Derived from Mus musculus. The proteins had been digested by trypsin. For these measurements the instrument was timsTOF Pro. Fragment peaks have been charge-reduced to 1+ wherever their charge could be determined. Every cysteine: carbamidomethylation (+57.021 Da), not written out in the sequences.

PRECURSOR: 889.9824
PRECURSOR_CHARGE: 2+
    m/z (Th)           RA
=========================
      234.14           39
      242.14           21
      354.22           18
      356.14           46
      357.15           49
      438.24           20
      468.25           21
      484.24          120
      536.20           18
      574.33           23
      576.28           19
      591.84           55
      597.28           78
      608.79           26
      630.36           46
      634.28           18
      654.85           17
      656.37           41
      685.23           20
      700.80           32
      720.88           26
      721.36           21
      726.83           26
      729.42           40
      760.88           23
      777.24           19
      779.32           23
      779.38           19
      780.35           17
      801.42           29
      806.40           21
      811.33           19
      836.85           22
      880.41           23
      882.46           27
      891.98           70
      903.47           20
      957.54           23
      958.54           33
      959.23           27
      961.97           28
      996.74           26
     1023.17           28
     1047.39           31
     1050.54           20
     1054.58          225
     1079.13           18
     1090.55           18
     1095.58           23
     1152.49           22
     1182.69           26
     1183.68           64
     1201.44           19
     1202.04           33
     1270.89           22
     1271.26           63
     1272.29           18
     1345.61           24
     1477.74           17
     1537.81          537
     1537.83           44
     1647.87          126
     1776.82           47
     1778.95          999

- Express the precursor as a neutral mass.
  The expression (m/z − 1.00728) × 2 evaluates to 1777.950 Da.

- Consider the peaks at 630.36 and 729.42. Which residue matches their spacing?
  A gap of 99.06 fits valine (V), residue mass 99.07.

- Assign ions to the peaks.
  356.14 PEE internal | 468.25 b_4 | 484.24 PEEK internal | 591.84 y_11++ | 597.28 b_5 | 630.36 y_6 | 656.37 y_12++ | 720.88 y_13++ | 729.42 y_7 | 957.54 y_9 | 1050.54 b_9 | 1054.58 y_10 | 1182.69 y_11 | 1537.81 y_14 | 1647.87 y_15-H2O | 1778.95 precursor

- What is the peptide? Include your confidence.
  IQPEEKPVEVSPAVTR (confidence 0.99)

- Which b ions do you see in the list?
  b4, b5 and b9.